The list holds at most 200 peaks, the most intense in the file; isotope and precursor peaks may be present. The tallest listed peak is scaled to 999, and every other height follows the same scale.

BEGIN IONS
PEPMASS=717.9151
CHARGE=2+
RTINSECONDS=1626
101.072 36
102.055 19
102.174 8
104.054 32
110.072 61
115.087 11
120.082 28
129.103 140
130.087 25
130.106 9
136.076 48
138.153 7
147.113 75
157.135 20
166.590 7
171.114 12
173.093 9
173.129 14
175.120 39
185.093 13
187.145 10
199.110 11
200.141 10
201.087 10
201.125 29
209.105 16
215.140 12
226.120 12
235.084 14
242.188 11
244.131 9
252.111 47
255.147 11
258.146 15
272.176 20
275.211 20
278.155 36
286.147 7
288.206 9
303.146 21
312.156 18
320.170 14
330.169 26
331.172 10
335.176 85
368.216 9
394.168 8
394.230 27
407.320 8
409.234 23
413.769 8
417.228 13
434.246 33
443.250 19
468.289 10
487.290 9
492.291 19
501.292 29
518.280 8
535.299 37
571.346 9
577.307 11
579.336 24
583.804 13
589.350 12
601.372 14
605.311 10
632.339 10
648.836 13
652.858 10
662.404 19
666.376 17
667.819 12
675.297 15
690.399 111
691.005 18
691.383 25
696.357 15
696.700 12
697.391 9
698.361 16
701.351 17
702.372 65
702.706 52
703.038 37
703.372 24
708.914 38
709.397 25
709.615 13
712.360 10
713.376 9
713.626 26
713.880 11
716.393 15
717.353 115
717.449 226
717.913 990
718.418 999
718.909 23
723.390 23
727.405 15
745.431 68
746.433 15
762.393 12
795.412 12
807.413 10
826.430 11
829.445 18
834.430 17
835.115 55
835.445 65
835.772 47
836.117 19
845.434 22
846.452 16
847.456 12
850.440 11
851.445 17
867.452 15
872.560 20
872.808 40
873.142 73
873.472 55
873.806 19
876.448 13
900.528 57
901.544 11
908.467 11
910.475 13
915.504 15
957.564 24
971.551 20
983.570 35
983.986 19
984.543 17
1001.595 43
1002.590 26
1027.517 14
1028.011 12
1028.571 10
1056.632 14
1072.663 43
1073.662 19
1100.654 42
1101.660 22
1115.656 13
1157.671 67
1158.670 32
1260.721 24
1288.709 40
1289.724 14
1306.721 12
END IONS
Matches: {"YRISGIPITVGMK": "almost certain"}
Mods: none | Elemental formula: C65H111N17O17S | Precursor error: +6.4 ppm | Matched intensity: 59% | Cleavages seen: 9 of 12 | Protein match: Inosine-5'-monophosphate dehydrogenase (guaB, A0A8S0VY11) | Neutral mass: 1433.816 Da | Stretches of unproven order: Y1-R2, I3-G5
Assignments: 147.113 = y1, 278.155 = y2, 335.176 = y3, 434.246 = y4, 535.299 = y5, 745.431 = y7, 1115.656 = y11, 320.170 = b2, 577.307 = b5, 690.399 = b6, 394.230 = b7^2, 900.528 = b8, 1001.595 = b9, 501.292 = b9^2, 1100.654 = b10, 1157.671 = b11, 579.336 = b11^2, 1288.709 = b12, 129.103 = y1-H2O, 130.087 = y1-NH3, 727.405 = y7-H2O, 303.146 = b2-NH3, 983.570 = b9-H2O, 984.543 = b9-NH3, 492.291 = b9-H2O^2, 662.404 = a6, 1072.663 = a10, 1260.721 = a12, 708.914 = precursor-H2O^2, 709.397 = precursor-NH3^2, 717.913 = precursor^2, 258.146 = int. ISG, 104.054 = immonium M, 136.076 = immonium Y, 130.106 = y1-H2O 13C, 718.418 = precursor^2 13C, 746.433 = y7 13C, 1073.662 = a10 13C, 1101.660 = b10 13C, 1158.670 = b11 13C

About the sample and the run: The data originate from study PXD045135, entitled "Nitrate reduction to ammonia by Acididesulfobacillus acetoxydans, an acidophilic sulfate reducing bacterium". Sample from Acididesulfobacillus acetoxydans. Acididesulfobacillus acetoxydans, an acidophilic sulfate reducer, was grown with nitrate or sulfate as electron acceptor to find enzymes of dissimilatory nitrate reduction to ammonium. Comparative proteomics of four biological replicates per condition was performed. Sample details: strain: DSM 29876; material: cells; medium: anoxic basal medium with glycerol and yeast extract; time: mid-exponential phase; treatment: sulfate as electron acceptor (20 mM sulfate). enzyme=trypsin. Mass spectrometer Orbitrap Exploris 480, fragmentation HCD.